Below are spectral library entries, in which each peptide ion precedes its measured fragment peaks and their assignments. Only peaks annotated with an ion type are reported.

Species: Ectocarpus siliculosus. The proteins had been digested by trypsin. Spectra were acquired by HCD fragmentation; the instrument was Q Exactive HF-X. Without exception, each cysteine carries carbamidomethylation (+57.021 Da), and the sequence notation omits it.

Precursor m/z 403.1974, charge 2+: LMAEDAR
mz 692.303 intens 13 y6, mz 561.263 intens 52 y5, mz 490.224 intens 9 y4, mz 387.151 intens 4 internal AEDA, mz 361.183 intens 9 y3, mz 316.116 intens 10 internal AED
mz 298.103 intens 4 internal AED-18, mz 246.157 intens 53 y2, mz 245.132 intens 10 b2, mz 217.137 intens 57 a2, mz 175.119 intens 24 y1, mz 158.093 intens 4 y1-17
mz 104.053 intens 7 immonium M, mz 102.055 intens 46 immonium E, mz 86.097 intens 100 immonium L/I, mz 84.045 intens 15 immonium E-18
Confidence: almost certain

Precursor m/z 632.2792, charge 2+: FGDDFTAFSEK
mz 1116.485 intens 8 y10, mz 1059.466 intens 4 y9, mz 1041.456 intens 1 y9-18, mz 944.434 intens 3 y8, mz 829.412 intens 4 y7, mz 682.340 intens 7 y6
mz 581.294 intens 5 y5, mz 510.257 intens 7 y4, mz 435.149 intens 3 b4, mz 363.188 intens 8 y3, mz 320.125 intens 5 b3, mz 288.083 intens 2 internal GDD
mz 258.145 intens 8 y2-18, mz 235.109 intens 2 internal FS, mz 205.098 intens 14 b2, mz 177.103 intens 10 a2, mz 147.113 intens 10 y1, mz 130.087 intens 4 y1-17
mz 129.103 intens 18 y1-18, mz 120.081 intens 100 immonium F, mz 102.056 intens 4 immonium E
Confidence: almost certain